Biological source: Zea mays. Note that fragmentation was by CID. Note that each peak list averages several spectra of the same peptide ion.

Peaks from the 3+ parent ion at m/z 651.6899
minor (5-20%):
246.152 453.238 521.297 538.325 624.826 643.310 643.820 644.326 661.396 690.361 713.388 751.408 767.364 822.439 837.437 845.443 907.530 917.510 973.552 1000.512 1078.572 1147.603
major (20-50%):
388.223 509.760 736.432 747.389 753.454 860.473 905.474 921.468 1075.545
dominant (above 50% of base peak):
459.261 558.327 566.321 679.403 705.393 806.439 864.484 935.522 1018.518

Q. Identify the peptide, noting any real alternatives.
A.
- LTTHLIGQAPDTFVAAAAR	almost certain, 99%

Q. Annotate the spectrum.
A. y_2 +AR = 246.152, y_4 +AA = 388.223, y_5 +A = 459.261, y_6 +V = 558.327, y_7 +F = 705.393, y_8 +T = 806.439, y_9 +D = 921.468, y_10 +P = 1018.518, y_10++ = 509.760, b_4 = 453.238, b_5 +L = 566.321, b_6 +I = 679.403, b_7 +G = 736.432, b_8 +Q = 864.484, b_9 +A = 935.522, b_11 +PD = 1147.603, b_12++ +T = 624.826, y_10-H2O = 1000.512, b_6-H2O = 661.396, b_9-H2O = 917.510, b_17-H2O++ = 845.443, a_5 = 538.325, a_9 = 907.530

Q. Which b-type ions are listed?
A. b4, b5, b6, b7, b8, b9, b11 and b12.

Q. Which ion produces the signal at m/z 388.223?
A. Ion: y_4. m/z: 388.223. Corresponds to the last 4 residues (AAAR), charge 1+.